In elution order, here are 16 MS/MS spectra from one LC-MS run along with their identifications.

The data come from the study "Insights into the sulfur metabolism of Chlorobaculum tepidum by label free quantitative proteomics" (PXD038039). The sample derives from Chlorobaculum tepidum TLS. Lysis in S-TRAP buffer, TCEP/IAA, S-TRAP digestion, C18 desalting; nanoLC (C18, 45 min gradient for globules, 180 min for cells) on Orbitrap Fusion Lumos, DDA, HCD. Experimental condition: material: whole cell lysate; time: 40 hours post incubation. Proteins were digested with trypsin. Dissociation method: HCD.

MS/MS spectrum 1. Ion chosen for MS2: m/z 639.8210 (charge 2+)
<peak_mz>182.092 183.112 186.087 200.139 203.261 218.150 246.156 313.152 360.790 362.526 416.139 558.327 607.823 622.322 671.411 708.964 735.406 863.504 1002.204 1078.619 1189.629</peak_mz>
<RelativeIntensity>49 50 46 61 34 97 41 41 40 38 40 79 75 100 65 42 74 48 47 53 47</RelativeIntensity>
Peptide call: ADNDKLGM[Oxidation]SLAK 90%
Mass error: -0.9 ppm | Source protein: Elongation factor G (fusA-1, Q8KAG9) | Species: Chlorobaculum tepidum | Neutral mass: 1277.627 Da
Labelled peaks:
m/z 200.139: y2-H2O
m/z 218.150: y2
m/z 416.139: b4
m/z 558.327: y6-CH4SO
m/z 607.823: precursor-CH4SO++
m/z 622.322: y6
m/z 671.411: y7-CH4SO
m/z 735.406: y7
m/z 863.504: y8

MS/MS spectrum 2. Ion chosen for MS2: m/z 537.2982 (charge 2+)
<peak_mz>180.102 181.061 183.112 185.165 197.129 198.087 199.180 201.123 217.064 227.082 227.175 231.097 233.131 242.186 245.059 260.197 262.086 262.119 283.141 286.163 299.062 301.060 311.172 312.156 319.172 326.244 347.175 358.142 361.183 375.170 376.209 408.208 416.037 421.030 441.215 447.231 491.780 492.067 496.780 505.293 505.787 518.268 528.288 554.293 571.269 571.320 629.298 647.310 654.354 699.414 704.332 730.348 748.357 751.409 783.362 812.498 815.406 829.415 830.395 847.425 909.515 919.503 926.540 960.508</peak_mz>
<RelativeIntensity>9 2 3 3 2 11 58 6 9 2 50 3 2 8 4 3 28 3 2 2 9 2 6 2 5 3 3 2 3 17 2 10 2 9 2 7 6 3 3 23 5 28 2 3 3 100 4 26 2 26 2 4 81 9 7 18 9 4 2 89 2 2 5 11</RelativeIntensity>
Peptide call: LLVTEAQSGR 90%
Mass error: -5.4 ppm | Source protein: Schlafen AlbA-2 domain-containing protein (CT0676, Q8KEL2) | Species: Chlorobaculum tepidum | Neutral mass: 1072.582 Da
Labelled peaks:
m/z 183.112: int(VT-H2O)
m/z 199.180: a2
m/z 201.123: int(VT)
m/z 227.175: b2
m/z 231.097: int(TE)
m/z 319.172: y3
m/z 326.244: b3
m/z 447.231: y4
m/z 518.268: y5
m/z 629.298: y6-H2O
m/z 647.310: y6
m/z 730.348: y7-H2O
m/z 748.357: y7
m/z 829.415: y8-H2O
m/z 830.395: y8-NH3
m/z 847.425: y8
m/z 960.508: y9

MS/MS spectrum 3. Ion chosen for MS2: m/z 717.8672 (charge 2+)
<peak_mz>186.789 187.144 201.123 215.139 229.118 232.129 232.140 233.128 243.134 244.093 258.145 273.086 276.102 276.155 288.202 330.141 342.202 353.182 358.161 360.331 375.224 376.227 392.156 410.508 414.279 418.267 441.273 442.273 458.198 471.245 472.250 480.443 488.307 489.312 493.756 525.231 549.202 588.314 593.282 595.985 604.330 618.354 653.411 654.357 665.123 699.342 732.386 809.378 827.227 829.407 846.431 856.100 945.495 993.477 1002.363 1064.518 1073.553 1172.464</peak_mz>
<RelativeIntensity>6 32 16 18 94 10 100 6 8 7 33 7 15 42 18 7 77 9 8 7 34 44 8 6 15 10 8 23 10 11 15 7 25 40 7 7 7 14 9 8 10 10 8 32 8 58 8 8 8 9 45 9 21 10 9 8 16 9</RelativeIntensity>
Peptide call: TLM[Oxidation]QVNQADSALK 99%
Mass error: +1.0 ppm | Source protein: Large ribosomal subunit protein bL21 (rplU, Q8KCB8) | Species: Chlorobaculum tepidum | Neutral mass: 1433.720 Da
Labelled peaks:
m/z 187.144: a2
m/z 215.139: b2
m/z 418.267: y4
m/z 604.330: y6
m/z 732.386: y7
m/z 829.407: y8-NH3
m/z 846.431: y8
m/z 945.495: y9
m/z 1073.553: y10

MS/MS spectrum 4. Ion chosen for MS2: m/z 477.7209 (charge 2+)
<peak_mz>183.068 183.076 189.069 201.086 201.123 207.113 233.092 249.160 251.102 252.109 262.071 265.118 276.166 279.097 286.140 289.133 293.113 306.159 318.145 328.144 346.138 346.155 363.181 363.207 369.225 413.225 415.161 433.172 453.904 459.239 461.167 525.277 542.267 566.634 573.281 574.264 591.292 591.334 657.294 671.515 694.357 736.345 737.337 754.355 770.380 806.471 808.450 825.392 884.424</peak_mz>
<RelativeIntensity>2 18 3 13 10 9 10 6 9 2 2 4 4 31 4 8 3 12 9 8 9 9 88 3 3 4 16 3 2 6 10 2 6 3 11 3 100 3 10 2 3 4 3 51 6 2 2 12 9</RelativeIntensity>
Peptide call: EAYDLGMR 99%
Mass error: -0.4 ppm | Source protein: Small ribosomal subunit protein uS11 (rpsK, Q8KAJ6) | Species: Chlorobaculum tepidum | Neutral mass: 953.427 Da
Labelled peaks:
m/z 183.076: b2-H2O
m/z 189.069: int(GM)
m/z 201.086: b2
m/z 251.102: int(YD-CO)
m/z 279.097: int(YD)
m/z 286.140: int(DLG)
m/z 289.133: y2-NH3
m/z 306.159: y2
m/z 346.138: b3-H2O
m/z 346.155: y3-NH3
m/z 363.181: y3
m/z 459.239: y4-NH3
m/z 461.167: b4-H2O
m/z 573.281: y5-H2O
m/z 574.264: y5-NH3
m/z 591.292: y5
m/z 736.345: y6-H2O
m/z 754.355: y6
m/z 825.392: y7
Probable co-eluting peptide: AALYENLDEHTR, 3+, precursor 477.90. Ions: y2 276.166, y3 413.225, y4 542.267, y5 657.294, y6 770.380, y7 884.424

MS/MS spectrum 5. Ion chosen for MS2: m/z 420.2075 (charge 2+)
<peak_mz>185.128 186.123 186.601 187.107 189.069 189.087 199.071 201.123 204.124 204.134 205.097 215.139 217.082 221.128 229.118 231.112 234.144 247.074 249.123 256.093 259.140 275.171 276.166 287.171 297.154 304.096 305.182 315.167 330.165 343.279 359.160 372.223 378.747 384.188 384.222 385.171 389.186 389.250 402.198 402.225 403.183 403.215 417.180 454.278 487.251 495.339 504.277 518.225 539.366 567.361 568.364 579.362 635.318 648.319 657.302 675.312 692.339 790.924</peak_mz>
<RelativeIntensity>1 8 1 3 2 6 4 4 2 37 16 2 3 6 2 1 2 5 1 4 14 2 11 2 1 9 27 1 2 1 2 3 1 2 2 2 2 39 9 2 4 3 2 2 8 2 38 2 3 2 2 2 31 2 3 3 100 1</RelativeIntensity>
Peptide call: FGMDITR 99%
Mass error: -0.3 ppm | Source protein: DNA-directed RNA polymerase subunit alpha (rpoA, Q8KAJ8) | Species: Chlorobaculum tepidum | Neutral mass: 838.400 Da
Labelled peaks:
m/z 189.069: int(GM)
m/z 201.123: int(DI-CO)
m/z 205.097: b2
m/z 215.139: int(IT)
m/z 229.118: int(DI)
m/z 247.074: int(MD)
m/z 259.140: y2-NH3
m/z 276.166: y2
m/z 304.096: int(GMD)
m/z 330.165: int(DIT)
m/z 372.223: y3-NH3
m/z 389.250: y3
m/z 417.180: int(GMDI)
m/z 487.251: y4-NH3
m/z 504.277: y4
m/z 635.318: y5
m/z 675.312: y6-NH3
m/z 692.339: y6

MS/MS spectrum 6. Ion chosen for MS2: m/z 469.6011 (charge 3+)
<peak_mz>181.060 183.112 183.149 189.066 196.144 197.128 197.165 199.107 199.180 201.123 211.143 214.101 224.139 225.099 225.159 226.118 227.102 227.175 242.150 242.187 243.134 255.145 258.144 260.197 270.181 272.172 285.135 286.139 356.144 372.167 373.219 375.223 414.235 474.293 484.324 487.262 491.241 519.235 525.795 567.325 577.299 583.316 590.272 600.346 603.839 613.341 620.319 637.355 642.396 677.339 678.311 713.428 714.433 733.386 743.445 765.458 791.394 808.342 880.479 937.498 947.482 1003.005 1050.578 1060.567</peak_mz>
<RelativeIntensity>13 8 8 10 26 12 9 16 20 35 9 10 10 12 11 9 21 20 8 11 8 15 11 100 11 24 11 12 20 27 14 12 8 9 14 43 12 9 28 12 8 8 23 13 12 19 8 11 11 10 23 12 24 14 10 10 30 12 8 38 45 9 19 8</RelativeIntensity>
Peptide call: SLGVLGDKYVDIK 99%
Mass error: -0.1 ppm | Source protein: VpsC protein (vpsC, Q8KFK1) | Species: Chlorobaculum tepidum | Neutral mass: 1405.781 Da
Labelled peaks:
m/z 183.112: b2-H2O
m/z 201.123: b2
m/z 242.187: y2-H2O
m/z 258.144: b3
m/z 260.197: y2
m/z 270.181: int(LGV)
m/z 286.139: int(LGD)
m/z 375.223: y3
m/z 414.235: int(LGDK)
m/z 474.293: y4
m/z 525.795: y9++
m/z 603.839: y11++
m/z 637.355: y5
m/z 880.479: y7
m/z 937.498: y8
m/z 1050.578: y9

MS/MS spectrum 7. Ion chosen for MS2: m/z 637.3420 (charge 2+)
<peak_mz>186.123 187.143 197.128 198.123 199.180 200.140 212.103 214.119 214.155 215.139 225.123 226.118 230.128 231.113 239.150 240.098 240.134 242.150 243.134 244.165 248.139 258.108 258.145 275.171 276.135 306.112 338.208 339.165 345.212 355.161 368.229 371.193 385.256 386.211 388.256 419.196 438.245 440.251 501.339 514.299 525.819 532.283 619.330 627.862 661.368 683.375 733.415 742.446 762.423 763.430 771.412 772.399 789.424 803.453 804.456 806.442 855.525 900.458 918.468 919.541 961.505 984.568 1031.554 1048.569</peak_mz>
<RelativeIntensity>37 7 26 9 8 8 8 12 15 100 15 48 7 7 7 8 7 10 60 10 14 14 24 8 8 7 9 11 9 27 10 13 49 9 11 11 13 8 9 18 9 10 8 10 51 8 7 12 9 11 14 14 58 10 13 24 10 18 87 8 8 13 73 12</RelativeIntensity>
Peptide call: EILEQFEPIR 99%
Mass error: -1.5 ppm | Source protein: Maltokinase (treS, Q8KAR7) | Species: Chlorobaculum tepidum | Neutral mass: 1272.669 Da
Labelled peaks:
m/z 215.139: a2
m/z 225.123: b2-H2O
m/z 240.098: int(EQ-H2O)
m/z 243.134: b2
m/z 248.139: int(QF-CO)
m/z 258.108: int(EQ)
m/z 276.135: int(QF)
m/z 338.208: b3-H2O
m/z 368.229: y3-NH3
m/z 371.193: int(LEQ)
m/z 385.256: y3
m/z 386.211: y6-H2O++
m/z 514.299: y4
m/z 661.368: y5
m/z 771.412: y6-H2O
m/z 772.399: y6-NH3
m/z 789.424: y6
m/z 900.458: y7-H2O
m/z 918.468: y7
m/z 1031.554: y8

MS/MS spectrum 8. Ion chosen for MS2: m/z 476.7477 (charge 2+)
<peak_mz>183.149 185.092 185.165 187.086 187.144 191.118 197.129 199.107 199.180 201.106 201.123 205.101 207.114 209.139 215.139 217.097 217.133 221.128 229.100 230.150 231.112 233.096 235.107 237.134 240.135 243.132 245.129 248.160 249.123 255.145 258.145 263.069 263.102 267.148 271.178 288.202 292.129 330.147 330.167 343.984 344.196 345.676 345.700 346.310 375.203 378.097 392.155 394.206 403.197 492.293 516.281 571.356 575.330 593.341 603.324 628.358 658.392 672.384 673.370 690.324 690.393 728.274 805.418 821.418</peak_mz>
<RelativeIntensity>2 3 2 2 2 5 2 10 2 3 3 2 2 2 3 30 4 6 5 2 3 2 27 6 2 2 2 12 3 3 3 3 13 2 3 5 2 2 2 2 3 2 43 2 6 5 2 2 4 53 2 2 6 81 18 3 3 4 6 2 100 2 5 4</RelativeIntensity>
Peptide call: FDPTGFLR 99%
Mass error: -0.6 ppm | Source protein: Transport permease protein (CT0183, Q8KFY7) | Species: Chlorobaculum tepidum | Neutral mass: 951.481 Da
Labelled peaks:
m/z 199.107: int(PT)
m/z 235.107: a2
m/z 263.102: b2
m/z 271.178: y2-NH3
m/z 288.202: y2
m/z 345.700: y6++
m/z 394.206: y7-H2O++
m/z 403.197: int(PTGF)
m/z 492.293: y4
m/z 516.281: int(PTGFL)
m/z 575.330: y5-H2O
m/z 593.341: y5
m/z 672.384: y6-H2O
m/z 673.370: y6-NH3
m/z 690.393: y6
m/z 805.418: y7

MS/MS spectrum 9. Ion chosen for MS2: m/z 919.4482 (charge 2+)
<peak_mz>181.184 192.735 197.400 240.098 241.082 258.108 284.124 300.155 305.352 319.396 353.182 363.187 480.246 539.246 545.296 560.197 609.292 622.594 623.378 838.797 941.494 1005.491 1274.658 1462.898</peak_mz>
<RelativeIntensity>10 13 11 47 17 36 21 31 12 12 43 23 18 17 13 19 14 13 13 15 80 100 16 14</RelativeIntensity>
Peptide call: EQLEGYLPGELM[Oxidation]VTDK 90%
Mass error: +0.2 ppm | Source protein: Light-independent protochlorophyllide reductase subunit B (bchB, Q9F715) | Species: Chlorobaculum tepidum | Neutral mass: 1836.882 Da
Labelled peaks:
m/z 240.098: b2-H2O
m/z 241.082: b2-NH3
m/z 258.108: b2
m/z 284.124: int(PGE)
m/z 300.155: int(LEG)
m/z 353.182: b3-H2O
m/z 363.187: y3
m/z 539.246: b5-H2O
m/z 545.296: y5-CH4SO
m/z 609.292: y5
m/z 941.494: y9-CH4SO
m/z 1005.491: y9
m/z 1274.658: y12-CH4SO

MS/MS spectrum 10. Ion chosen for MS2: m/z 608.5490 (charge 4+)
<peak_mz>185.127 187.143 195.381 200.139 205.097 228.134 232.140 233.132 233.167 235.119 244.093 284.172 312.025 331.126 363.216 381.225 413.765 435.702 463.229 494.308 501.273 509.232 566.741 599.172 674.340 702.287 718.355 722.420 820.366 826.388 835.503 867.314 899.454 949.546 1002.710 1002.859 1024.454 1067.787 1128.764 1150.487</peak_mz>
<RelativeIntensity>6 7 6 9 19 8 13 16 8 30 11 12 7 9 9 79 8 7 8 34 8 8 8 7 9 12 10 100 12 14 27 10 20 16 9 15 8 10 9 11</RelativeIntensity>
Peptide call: GFM[Oxidation]TTVHAYTNDQNILDLPHK 90%
Mass error: +1.3 ppm | Source protein: Glyceraldehyde-3-phosphate dehydrogenase (gapA, Q8KCE2) | Species: Chlorobaculum tepidum | Neutral mass: 2430.167 Da
Labelled peaks:
m/z 200.139: int(NI-CO)
m/z 205.097: b2
m/z 228.134: int(NI)
m/z 235.119: int(PH)
m/z 244.093: int(DQ)
m/z 284.172: y2
m/z 331.126: int(TND)
m/z 363.216: y3-H2O
m/z 381.225: y3
m/z 463.229: int(DLPH)
m/z 494.308: y4
m/z 722.420: y6
m/z 835.503: y7
m/z 949.546: y8
m/z 1024.454: b9

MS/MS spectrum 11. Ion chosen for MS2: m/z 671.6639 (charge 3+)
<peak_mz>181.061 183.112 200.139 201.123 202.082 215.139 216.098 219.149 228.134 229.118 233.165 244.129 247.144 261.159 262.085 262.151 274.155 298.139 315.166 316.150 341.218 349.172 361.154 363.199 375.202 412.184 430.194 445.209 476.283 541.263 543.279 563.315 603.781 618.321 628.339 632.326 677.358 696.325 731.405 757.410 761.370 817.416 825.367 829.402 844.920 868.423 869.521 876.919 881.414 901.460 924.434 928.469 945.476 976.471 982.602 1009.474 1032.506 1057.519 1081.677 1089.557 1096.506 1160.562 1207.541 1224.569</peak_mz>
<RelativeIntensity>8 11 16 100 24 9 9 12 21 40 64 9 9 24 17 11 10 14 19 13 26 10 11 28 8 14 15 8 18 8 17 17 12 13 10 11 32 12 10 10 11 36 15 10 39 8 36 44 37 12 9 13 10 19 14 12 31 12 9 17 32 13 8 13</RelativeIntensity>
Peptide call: DLSNIFVQSQGM[Oxidation]NSLTSR 99%
Mass error: +3.3 ppm | Source protein: AcrB/AcrD/AcrF family protein (CT2047, Q8KAV4) | Species: Chlorobaculum tepidum | Neutral mass: 2011.970 Da
Labelled peaks:
m/z 201.123: a2
m/z 229.118: b2
m/z 262.151: y2
m/z 298.139: b3-H2O
m/z 315.166: int(LSN)
m/z 316.150: b3
m/z 363.199: y3
m/z 375.202: int(NIF)
m/z 412.184: b4-H2O
m/z 430.194: b4
m/z 476.283: y4
m/z 543.279: b5
m/z 563.315: y5
m/z 603.781: y11-H2O++
m/z 677.358: y6
m/z 817.416: y8-CH4SO
m/z 881.414: y8
m/z 945.476: y9-CH4SO
m/z 1009.474: y9
m/z 1032.506: y10-CH4SO
m/z 1096.506: y10
m/z 1160.562: y11-CH4SO
m/z 1207.541: y11-NH3
m/z 1224.569: y11

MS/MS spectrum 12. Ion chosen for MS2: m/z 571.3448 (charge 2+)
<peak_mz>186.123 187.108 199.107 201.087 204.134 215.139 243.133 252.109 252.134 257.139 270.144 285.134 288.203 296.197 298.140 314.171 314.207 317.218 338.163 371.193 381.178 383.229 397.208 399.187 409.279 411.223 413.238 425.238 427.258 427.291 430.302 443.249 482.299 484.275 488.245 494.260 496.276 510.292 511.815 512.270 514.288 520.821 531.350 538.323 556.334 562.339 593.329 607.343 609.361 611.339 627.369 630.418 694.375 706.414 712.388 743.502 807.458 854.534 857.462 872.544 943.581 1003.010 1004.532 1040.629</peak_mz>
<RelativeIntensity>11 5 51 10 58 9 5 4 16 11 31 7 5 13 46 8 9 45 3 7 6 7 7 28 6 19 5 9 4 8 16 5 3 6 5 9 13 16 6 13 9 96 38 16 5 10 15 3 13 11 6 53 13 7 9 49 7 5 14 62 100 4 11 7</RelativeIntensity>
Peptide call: TPAEIVTILGK 99%
Mass error: -0.3 ppm | Source protein: NmrA-like domain-containing protein (CT1084, Q8KDG6) | Species: Chlorobaculum tepidum | Neutral mass: 1140.675 Da
Labelled peaks:
m/z 186.123: y2-H2O
m/z 187.108: y2-NH3
m/z 199.107: b2
m/z 201.087: int(AE)
m/z 204.134: y2
m/z 215.139: int(TI)
m/z 243.133: int(EI)
m/z 252.134: b3-H2O
m/z 270.144: b3
m/z 296.197: int(IVT-H2O)
m/z 298.140: int(PAE)
m/z 314.171: int(AEI)
m/z 314.207: int(IVT)
m/z 317.218: y3
m/z 371.193: a4
m/z 381.178: b4-H2O
m/z 399.187: b4
m/z 411.223: int(PAEI)
m/z 413.238: int(AEIV)
m/z 427.291: int(IVTI)
m/z 430.302: y4
m/z 443.249: int(EIVT)
m/z 484.275: a5
m/z 494.260: b5-H2O
m/z 510.292: int(PAEIV)
m/z 511.815: y10-H2O++
m/z 512.270: b5
m/z 520.821: y10++
m/z 531.350: y5
m/z 562.339: precursor-H2O++
m/z 593.329: b6-H2O
m/z 611.339: b6
m/z 630.418: y6
m/z 694.375: b7-H2O
m/z 712.388: b7
m/z 743.502: y7
m/z 807.458: b8-H2O
m/z 854.534: y8-H2O
m/z 872.544: y8
m/z 943.581: y9
m/z 1040.629: y10

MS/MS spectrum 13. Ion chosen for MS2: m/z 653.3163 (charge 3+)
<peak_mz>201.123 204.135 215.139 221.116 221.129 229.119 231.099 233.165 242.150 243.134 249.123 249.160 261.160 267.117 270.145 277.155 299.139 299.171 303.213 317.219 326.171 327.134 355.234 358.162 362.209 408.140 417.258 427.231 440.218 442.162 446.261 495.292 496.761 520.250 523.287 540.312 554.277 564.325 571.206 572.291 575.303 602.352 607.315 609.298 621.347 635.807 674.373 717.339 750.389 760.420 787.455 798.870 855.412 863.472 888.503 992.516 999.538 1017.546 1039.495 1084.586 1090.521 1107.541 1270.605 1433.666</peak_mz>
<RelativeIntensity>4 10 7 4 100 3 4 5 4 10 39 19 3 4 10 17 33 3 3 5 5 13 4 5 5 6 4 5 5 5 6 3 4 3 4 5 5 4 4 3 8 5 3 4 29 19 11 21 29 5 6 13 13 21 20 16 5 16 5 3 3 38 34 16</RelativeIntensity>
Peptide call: TFLYYYDELEGFNKR 99%
Mass error: +0.7 ppm | Source protein: Peptide ABC transporter, periplasmic peptide-binding protein, putative (CT1420, Q8KCJ8) | Species: Chlorobaculum tepidum | Neutral mass: 1956.927 Da
Labelled peaks:
m/z 215.139: int(EL-CO)
m/z 221.129: a2
m/z 233.165: int(FL-CO)
m/z 243.134: int(EL)
m/z 249.123: b2
m/z 249.160: int(LY-CO)
m/z 261.160: int(FL)
m/z 277.155: int(LY)
m/z 299.139: int(YY-CO)
m/z 303.213: y2
m/z 327.134: int(YY)
m/z 358.162: int(DEL)
m/z 362.209: b3
m/z 408.140: int(YDE)
m/z 417.258: y3
m/z 440.218: int(LYY)
m/z 442.162: int(YYD)
m/z 496.761: y8++
m/z 554.277: y9++
m/z 564.325: y4
m/z 571.206: int(YYDE)
m/z 621.347: y5
m/z 635.807: y10++
m/z 717.339: y11++
m/z 750.389: y6
m/z 798.870: y12++
m/z 855.412: y13++
m/z 863.472: y7
m/z 992.516: y8
m/z 1090.521: y9-NH3
m/z 1107.541: y9
m/z 1270.605: y10
m/z 1433.666: y11
Probable co-eluting peptide: SSIETLVEEIGK, 2+, precursor 652.85. Ions: y2 204.135, y3 317.219, y4 446.261, y5 575.303, y6 674.373, y7 787.455, y8 888.503, y9 1017.546

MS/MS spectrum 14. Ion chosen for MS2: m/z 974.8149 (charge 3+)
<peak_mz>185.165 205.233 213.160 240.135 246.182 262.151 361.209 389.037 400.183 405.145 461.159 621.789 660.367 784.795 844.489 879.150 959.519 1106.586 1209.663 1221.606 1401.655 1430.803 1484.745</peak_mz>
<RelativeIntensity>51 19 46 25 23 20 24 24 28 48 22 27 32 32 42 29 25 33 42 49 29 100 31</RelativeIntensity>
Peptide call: LVIDNM[Oxidation]TQHYLSNGVDFDAIVGIESR 90%
Mass error: -0.0 ppm | Source protein: Adenine phosphoribosyltransferase (apt, Q8KFM9) | Species: Chlorobaculum tepidum | Neutral mass: 2921.423 Da
Labelled peaks:
m/z 185.165: a2
m/z 213.160: b2
m/z 262.151: y2
m/z 660.367: y6
m/z 844.489: y8
m/z 959.519: y9
m/z 1106.586: y10
m/z 1221.606: y11

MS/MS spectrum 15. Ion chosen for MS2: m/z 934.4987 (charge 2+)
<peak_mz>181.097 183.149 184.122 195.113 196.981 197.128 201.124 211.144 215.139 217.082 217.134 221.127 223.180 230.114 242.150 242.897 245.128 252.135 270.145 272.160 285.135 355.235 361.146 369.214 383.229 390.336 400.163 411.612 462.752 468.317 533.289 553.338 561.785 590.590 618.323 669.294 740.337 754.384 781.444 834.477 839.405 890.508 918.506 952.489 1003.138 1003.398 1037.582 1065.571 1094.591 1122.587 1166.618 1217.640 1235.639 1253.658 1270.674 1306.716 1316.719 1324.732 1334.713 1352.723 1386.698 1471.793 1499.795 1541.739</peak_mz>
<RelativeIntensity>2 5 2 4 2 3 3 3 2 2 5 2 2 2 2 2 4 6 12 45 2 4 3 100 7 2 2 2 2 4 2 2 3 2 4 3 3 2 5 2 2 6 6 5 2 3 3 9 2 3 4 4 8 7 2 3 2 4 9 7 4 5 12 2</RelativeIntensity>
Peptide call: LPTALGIDHFTSVFPPGV 99%
Mass error: -2.7 ppm | Source protein: Bacillithiol biosynthesis deacetylase BshB1 (CT1419, H2VFJ3) | Species: Chlorobaculum tepidum | Neutral mass: 1866.983 Da
Labelled peaks:
m/z 183.149: a2
m/z 195.113: int(PP)
m/z 211.144: b2
m/z 217.134: int(FP-CO)
m/z 242.150: int(ALG)
m/z 245.128: int(FP)
m/z 252.135: int(PPG)
m/z 270.145: int(PTA)
m/z 272.160: y3
m/z 285.135: int(HF)
m/z 355.235: a4
m/z 369.214: y4
m/z 383.229: b4
m/z 400.163: int(DHF)
m/z 533.289: b10++
m/z 553.338: b6
m/z 618.323: b12-H2O++
m/z 781.444: b8
m/z 890.508: a9
m/z 918.506: b9
m/z 1037.582: a10
m/z 1065.571: b10
m/z 1166.618: b11
m/z 1235.639: b12-H2O
m/z 1253.658: b12
m/z 1324.732: a13
m/z 1334.713: b13-H2O
m/z 1352.723: b13
m/z 1471.793: a14
m/z 1499.795: b14

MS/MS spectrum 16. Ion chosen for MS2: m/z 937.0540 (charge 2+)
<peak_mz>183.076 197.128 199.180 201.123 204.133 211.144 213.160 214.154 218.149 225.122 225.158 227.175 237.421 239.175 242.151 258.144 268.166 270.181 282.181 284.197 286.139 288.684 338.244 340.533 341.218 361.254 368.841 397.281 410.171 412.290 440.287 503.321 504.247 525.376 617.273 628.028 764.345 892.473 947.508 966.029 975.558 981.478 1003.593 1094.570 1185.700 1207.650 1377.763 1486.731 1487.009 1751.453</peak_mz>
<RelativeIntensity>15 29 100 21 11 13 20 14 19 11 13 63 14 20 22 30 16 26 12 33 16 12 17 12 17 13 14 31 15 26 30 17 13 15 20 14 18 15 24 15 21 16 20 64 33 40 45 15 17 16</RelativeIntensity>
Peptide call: LIIGVGLLFTDDITAIAK 90%
Mass error: -2.0 ppm | Source protein: Basic membrane protein A (bmpA, Q8KDL1) | Species: Chlorobaculum tepidum | Neutral mass: 1872.093 Da
Labelled peaks:
m/z 199.180: a2
m/z 201.123: y2-NH3
m/z 218.149: y2
m/z 227.175: b2
m/z 270.181: int(IGV)
m/z 284.197: int(IIG)
m/z 397.281: b4
m/z 503.321: y5
m/z 947.508: y9
m/z 1094.570: y10
m/z 1207.650: y11
m/z 1377.763: y13